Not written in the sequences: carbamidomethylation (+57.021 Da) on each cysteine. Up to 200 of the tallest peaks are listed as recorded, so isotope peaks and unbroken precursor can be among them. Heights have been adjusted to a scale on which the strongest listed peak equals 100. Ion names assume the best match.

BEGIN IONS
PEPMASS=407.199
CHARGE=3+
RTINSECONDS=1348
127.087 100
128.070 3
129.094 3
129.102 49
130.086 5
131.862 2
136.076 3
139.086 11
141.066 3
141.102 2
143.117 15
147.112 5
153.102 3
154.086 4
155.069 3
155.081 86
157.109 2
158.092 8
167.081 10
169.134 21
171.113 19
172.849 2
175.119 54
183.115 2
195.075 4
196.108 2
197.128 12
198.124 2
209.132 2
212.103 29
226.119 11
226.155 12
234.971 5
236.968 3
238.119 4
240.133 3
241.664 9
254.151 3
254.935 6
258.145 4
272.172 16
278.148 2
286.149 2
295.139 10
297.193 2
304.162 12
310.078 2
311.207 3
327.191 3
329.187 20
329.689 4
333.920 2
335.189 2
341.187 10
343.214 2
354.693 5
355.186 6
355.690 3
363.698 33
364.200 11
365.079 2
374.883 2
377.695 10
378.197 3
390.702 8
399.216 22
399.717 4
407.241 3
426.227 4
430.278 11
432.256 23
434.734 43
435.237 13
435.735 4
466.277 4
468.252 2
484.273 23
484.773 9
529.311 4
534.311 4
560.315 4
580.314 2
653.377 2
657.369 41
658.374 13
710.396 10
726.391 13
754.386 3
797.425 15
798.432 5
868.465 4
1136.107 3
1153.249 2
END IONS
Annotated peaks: 127.087 (a(2)) | 143.117 (internal-VA-CO) | 155.081 (b(2)) | 157.109 (y(1)-H2O) | 158.092 (y(1)-NH3) | 169.134 (internal-PV-CO) | 171.113 (internal-VA) | 175.119 (y(1)) | 197.128 (internal-PV) | 198.124 (internal-PQ-CO) | 226.119 (internal-PQ) | 226.155 (a(3)) | 240.133 (internal-KE-H2O) | 254.151 (b(3)) | 258.145 (internal-KE) | 286.149 (y(2)-H2O) | 304.162 (y(2)) | 310.078 (internal-AAS[Phospho]) | 329.187 (y(5)^2+) | 329.689 (y(5)^2+ M+1) | 363.698 (y(6)-H3PO4^2+) | 364.200 (y(6)-H3PO4^2+ M+1) | 399.216 (y(7)-H3PO4^2+) | 399.717 (y(7)-H3PO4^2+ M+1) | 432.256 (y(3)) | 434.734 (y(8)-H3PO4^2+) | 435.237 (y(8)-H3PO4^2+ M+1) | 435.735 (y(8)-H3PO4^2+ M+2) | 484.273 (y(9)-H3PO4^2+) | 484.773 (y(9)-H3PO4^2+ M+1) | 560.315 (y(4)) | 657.369 (y(5)) | 658.374 (y(5) M+1) | 726.391 (y(6)-H3PO4) | 797.425 (y(7)-H3PO4) | 798.432 (y(7)-H3PO4 M+1) | 868.465 (y(8)-H3PO4)
Best candidate: GPVAAS[Phospho]PQKER
Confidence: firm
Modifications: phosphorylation on S6
Molecular formula: C48H83N16O19P
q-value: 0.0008
From protein: A-kinase anchor protein 5 (Akap5, D3YVF0)
Residues: 17-27
Measured neutral mass: 1218.575 Da

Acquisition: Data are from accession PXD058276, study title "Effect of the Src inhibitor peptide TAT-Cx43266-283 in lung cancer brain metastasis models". Sample source (organism): Mus musculus. Lysis in 8 M urea/HEPES with phosphatase inhibitors, reduction with DTT, alkylation with iodoacetamide, immobilized trypsin digestion, AssayMAP Bravo desalting and TiO2 phosphopeptide enrichment; LC-MS/MS on a Q Exactive. Sample conditions: extract: phosphopeptides (titanium dioxide enrichment). Digestion: trypsin. MS instrument: Q Exactive.